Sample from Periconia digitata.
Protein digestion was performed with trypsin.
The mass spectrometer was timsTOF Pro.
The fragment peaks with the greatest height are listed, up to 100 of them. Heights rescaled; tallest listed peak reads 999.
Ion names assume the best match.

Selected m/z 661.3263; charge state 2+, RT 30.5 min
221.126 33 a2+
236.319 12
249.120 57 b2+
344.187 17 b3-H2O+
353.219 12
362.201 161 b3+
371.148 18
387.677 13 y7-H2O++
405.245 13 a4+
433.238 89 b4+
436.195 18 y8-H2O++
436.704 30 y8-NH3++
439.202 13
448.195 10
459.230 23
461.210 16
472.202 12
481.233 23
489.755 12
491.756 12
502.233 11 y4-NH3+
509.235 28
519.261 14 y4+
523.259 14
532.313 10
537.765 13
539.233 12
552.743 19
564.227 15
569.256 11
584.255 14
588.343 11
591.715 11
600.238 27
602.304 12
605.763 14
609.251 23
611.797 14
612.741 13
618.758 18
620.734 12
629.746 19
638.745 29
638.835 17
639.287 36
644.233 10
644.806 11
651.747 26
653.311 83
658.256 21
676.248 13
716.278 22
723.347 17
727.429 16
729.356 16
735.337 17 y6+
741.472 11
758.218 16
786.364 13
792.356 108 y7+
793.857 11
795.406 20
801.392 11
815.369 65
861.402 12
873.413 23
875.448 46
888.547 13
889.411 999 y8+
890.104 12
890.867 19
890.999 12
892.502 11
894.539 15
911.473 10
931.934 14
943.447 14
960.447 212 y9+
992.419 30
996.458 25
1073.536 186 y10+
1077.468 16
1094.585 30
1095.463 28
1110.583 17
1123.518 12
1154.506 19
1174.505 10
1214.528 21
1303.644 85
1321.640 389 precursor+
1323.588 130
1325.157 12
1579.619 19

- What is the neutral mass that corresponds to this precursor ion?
  1320.638 Da, which is the difference m/z − 1.00728 multiplied by 2.

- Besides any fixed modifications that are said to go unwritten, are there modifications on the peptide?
  No modifications to list.

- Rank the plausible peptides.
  {"TFLAPGTDWTGR": "99%"}

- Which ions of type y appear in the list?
  y4, y6, y7, y8, y9 and y10.

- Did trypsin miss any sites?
  None were missed.